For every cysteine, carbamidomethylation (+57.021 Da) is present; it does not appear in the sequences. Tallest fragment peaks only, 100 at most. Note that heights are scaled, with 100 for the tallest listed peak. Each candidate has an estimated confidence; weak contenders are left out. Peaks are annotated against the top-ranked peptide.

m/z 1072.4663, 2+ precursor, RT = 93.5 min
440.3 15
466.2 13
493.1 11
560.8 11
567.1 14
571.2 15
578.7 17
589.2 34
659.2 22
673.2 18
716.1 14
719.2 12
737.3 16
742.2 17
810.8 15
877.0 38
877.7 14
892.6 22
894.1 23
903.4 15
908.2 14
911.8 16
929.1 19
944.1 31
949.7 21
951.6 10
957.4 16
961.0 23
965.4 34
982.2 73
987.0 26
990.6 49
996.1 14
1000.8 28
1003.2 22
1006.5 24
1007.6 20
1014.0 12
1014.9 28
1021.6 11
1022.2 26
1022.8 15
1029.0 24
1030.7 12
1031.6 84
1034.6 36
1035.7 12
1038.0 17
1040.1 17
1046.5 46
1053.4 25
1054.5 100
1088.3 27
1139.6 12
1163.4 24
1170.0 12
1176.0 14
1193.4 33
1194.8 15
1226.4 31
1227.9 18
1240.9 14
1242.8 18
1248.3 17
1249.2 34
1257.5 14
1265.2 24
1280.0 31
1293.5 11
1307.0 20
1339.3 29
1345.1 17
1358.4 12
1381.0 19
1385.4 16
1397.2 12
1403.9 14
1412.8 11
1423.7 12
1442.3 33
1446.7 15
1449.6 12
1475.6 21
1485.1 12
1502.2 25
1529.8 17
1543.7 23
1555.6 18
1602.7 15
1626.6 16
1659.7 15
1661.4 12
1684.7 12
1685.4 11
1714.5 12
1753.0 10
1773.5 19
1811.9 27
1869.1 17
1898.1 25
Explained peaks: 589.2: y5, 1412.8: y12, 1543.7: y13 +M, 1773.5: y15 +DD, 944.1: y16++ +I, 1029.0: y18++ +GL, 1031.6: b10, 1293.5: b12 +DM(+15.99), 1555.6: b14 +MM, 1684.7: b15 +E
Peptide matches:
  SGLIDDMGIEDM(+15.99)MMEALEK [0.50]
  SGLIDDM(+15.99)GIEDMMMEALEK [0.35]
These differ only in where the modification sits.

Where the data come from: Proteins were proteolysed with trypsin. Fragmentation was carried out by CID. Low-resolution MS/MS; allow 0.5 m/z on fragment masses.